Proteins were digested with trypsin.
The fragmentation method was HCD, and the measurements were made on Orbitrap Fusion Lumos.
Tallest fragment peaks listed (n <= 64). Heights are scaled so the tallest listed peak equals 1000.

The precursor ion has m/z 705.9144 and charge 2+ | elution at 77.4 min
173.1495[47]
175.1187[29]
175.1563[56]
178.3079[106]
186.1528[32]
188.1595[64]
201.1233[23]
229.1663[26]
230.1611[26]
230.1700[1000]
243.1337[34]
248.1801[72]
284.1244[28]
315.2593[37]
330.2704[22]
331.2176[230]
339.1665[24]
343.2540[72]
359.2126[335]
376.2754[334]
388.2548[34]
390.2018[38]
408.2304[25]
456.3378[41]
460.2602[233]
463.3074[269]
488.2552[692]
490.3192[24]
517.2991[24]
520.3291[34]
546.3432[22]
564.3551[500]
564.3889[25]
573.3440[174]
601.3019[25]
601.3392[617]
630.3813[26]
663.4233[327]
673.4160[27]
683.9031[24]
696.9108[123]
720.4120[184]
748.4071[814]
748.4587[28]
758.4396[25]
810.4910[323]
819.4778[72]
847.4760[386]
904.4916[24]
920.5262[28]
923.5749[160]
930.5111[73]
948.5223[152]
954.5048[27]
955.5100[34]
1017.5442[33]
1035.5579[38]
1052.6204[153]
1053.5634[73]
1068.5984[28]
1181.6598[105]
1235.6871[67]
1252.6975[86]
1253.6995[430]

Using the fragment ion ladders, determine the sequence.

The precursor ion at m/z 705.9144 carries charge 2+, so its neutral mass is 1409.814 Da.

y ions read from the C-terminal end; the starting point is water plus a proton (19.018):
y1 376.2754: +357.2576 = K(+229.16)
y2 463.3074: +87.0320 = S
y3 564.3551: +101.0477 = T
y4 663.4233: +99.0682 = V
y5 810.4910: +147.0677 = F
y6 923.5749: +113.0839 = L/I
y7 1052.6204: +129.0455 = E
From the end of the y ladder to the whole peptide (MH+): 358.20 = E with the terminal +229.16

b series, read from the N-terminus, starting from a proton (1.007):
b1 359.2126: +358.2053 = E with the terminal +229.16
b2 488.2552: +129.0426 = E
b3 601.3392: +113.0840 = L/I
b4 748.4071: +147.0679 = F
b5 847.4760: +99.0689 = V
b6 948.5223: +101.0463 = T
b7 1035.5579: +87.0356 = S
Delta (MH+ - H2O - last b): 357.25 = K(+229.16)

The sequence assigned to this spectrum is (tmt)-EELFVTSK(tmt), and its computed mass is 1409.817 Da. Caveat: nothing in these steps tells L from I.

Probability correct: 99%
Annotated peaks: [(376.2754, "y_1"), (463.3074, "y_2"), (564.3551, "y_3"), (663.4233, "y_4"), (810.4910, "y_5"), (923.5749, "y_6"), (1052.6204, "y_7"), (359.2126, "b_1"), (488.2552, "b_2"), (601.3392, "b_3"), (748.4071, "b_4"), (847.4760, "b_5"), (948.5223, "b_6"), (1035.5579, "b_7"), (546.3432, "y_3-H2O"), (930.5111, "b_6-H2O"), (1017.5442, "b_7-H2O"), (331.2176, "a_1"), (460.2602, "a_2"), (573.3440, "a_3"), (720.4120, "a_4"), (819.4778, "a_5"), (920.5262, "a_6"), (696.9108, "p-H2O(2+)"), (201.1233, "internal-VT"), (243.1337, "internal-EL"), (390.2018, "internal-ELF"), (230.1700, "whole tag")]